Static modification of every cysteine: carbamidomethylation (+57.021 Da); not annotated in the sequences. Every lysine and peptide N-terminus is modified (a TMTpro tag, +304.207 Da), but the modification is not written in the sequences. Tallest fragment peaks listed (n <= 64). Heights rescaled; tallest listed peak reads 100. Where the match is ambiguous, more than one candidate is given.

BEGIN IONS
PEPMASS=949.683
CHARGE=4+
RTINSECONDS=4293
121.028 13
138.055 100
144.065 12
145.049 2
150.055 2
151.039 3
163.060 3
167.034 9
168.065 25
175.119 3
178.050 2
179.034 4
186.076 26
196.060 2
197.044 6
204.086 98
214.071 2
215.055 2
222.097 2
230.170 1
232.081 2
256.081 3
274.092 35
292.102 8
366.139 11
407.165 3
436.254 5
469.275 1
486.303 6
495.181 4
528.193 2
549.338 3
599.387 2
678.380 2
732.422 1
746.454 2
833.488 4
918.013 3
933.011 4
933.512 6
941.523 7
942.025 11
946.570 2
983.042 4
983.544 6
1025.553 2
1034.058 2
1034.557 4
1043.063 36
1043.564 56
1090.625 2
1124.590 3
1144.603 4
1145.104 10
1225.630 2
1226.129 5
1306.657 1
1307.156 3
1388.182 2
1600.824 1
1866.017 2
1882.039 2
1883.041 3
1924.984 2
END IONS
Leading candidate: MIEN[Glycan:HexNAc4Hex5NeuAc1]GSLSFLPTLR
Conf.: 90%
Competing matches: none
Modifications: an N-glycan of composition HexNAc4Hex5NeuAc1 on N4
Calculated monoisotopic mass: 3794.7125 Da
Intensity explained: 82%
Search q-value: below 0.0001
Source protein: Biglycan (BGN, P21810)
Position in protein: 267-280
Species: Homo sapiens
Peak annotations: HexNAc fragment = 138.055, HexNAc = 204.086, Y1 2+ 13C = 1043.564, Y1 2+ = 1043.063, NeuAc-H2O = 274.092, HexNAc-H2O = 186.076, HexNAc-2H2O = 168.065, HexNAc fragment = 144.065, Y0 2+ 13C = 942.025, HexHexNAc = 366.139, Y2 2+ 13C = 1145.104, NeuAc = 292.102, Y0 2+ = 941.523, y4 = 486.303, Y3 2+ 13C = 1226.129, b1 = 436.254, y7 = 833.488, Y2 2+ = 1144.603, Y0 13C = 1883.041, Y4 2+ 13C = 1307.156, b2 = 549.338, y1 = 175.119, y5 = 599.387, Y0 = 1882.039, Y3 2+ = 1225.630, b3 = 678.380, y6 = 746.454, y8 = 946.570, Hex2HexNAc = 528.193, y10 = 1090.625, Y4 2+ = 1306.657, y4-NH3 = 469.275

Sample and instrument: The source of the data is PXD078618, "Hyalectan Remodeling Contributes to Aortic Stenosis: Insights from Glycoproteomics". Sample source (organism): Homo sapiens. Recorded for this sample: material: aortic valve leaflet; extract: guanidine HCl extract, glycopeptide enriched (HILIC-Z); multiplexed groups: control valve, noncalcified and calcified regions of diseased valve, pooled reference. Digested with trypsin. Spectra from Orbitrap Ascend, fragmentation method HCD.